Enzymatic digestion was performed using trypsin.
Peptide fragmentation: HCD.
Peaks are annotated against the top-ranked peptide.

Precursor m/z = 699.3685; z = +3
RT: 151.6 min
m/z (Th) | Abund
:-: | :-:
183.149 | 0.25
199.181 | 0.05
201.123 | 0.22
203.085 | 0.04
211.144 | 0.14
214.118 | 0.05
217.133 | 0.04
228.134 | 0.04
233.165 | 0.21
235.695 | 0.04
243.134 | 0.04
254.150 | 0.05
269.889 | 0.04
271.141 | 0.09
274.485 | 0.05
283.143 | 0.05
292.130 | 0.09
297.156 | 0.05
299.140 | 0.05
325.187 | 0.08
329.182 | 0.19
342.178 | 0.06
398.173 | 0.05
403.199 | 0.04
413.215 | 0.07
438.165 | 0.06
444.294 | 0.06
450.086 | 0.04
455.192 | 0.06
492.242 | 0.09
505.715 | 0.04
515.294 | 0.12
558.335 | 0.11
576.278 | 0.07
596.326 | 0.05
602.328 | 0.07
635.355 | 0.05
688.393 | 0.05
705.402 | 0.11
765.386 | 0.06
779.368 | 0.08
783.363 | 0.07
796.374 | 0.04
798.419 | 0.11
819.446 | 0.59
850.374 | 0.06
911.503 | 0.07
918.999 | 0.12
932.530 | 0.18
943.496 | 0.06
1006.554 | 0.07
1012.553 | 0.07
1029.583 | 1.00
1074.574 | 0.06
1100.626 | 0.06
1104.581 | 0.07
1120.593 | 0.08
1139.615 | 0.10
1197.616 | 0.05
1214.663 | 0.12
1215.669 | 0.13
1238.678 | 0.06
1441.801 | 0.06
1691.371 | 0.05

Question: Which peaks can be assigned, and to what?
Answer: y(4) (444.294) | y(5) +N (558.335) | y(6) +F (705.402) | y(7) +N (819.446) | y(8) +I (932.530) | y(9) +P (1029.583) | y(9)++ (515.294) | y(10) +A (1100.626) | y(11) +N (1214.663) | y(14) +AGV (1441.801) | b(2) +SI (201.123) | b(3) +Q (329.182) | b(4) +Y (492.242) | b(7) +YAG (783.363) | y(9)-NH3 (1012.553) | PI-CO internal (183.149) | PI internal (211.144) | VN internal (214.118) | IN internal (228.134) | GVN internal (271.141) | QY internal (292.130) | PIN internal (325.187) | AGVN internal (342.178) | YYA internal (398.173) | QYY internal (455.192) | y(11) isotope (1215.669)

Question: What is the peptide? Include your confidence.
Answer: SIQYYAGVNAPINFNGLVR
Confidence: confident, 99%
Likely interfering peptide: LFGGGDALKVDLITTAVGHGR (3+, m/z 699.72): y(6) (596.326) | y(8) (798.419) | y(9) (911.503) | y(11) (1139.615) | y(12) (1238.678)